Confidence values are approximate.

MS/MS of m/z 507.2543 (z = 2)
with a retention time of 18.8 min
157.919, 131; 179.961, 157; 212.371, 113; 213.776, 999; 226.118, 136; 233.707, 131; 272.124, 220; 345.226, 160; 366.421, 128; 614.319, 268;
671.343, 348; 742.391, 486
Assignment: DGVAGPGDAVR 90%
Molecular formula: C41H68N14O16
Monoisotopic mass: 1012.4938 Da
Precursor error: +0.3 ppm
Share of listed intensity explained: 49%
Neutral mass: 1012.494 Da
Ion assignments:
y3	345.23
y6	614.32
y7	671.34
y8	742.39
b3	272.12
int(AGP)	226.12

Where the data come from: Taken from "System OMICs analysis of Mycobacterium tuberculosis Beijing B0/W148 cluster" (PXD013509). Taxon: Mycobacterium tuberculosis. Conditions of this sample: material: cells; medium: Middlebrook 7H9 with OADC; extract: whole-cell lysate, in-gel trypsin digest. Cleaved with trypsin. Data were collected on Q Exactive.